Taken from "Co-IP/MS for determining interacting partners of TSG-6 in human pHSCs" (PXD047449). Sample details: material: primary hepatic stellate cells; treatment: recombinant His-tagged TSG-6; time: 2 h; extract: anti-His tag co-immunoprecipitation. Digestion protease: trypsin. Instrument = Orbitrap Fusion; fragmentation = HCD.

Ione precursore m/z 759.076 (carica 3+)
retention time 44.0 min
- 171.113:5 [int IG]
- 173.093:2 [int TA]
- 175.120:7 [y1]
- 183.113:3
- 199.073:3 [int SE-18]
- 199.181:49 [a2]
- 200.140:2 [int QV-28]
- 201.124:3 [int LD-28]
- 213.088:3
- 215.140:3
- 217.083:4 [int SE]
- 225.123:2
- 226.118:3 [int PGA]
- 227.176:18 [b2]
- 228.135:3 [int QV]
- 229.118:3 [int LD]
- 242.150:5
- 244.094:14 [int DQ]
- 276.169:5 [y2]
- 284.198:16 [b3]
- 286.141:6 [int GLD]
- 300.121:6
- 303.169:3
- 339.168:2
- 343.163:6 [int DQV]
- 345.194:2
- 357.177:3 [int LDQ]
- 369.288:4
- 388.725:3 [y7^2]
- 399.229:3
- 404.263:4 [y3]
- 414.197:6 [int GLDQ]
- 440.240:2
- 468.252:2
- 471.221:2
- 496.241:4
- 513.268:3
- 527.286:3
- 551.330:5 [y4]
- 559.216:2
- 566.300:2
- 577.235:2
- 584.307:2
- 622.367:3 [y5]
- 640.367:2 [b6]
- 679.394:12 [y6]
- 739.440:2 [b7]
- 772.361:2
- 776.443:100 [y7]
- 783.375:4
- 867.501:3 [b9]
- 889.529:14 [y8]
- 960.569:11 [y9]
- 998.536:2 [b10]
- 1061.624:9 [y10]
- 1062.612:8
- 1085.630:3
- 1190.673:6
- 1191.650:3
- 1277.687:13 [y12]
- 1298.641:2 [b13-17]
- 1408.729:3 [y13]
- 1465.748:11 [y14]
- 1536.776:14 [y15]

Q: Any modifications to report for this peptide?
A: Modifications to report: none.

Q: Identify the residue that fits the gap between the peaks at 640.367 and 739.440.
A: gap=99.073; residue=valine (V); residue mass=99.068

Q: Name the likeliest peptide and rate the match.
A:
* IIGLDQVAGMSETALPGAFKTR | 99%

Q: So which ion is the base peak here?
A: The ion at m/z 776.443 is y7, corresponding to the last 7 residues (PGAFKTR), charge 1+.

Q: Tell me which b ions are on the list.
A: b2, b3, b6, b7, b9 and b10.

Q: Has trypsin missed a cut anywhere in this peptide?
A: missed=1; after K20.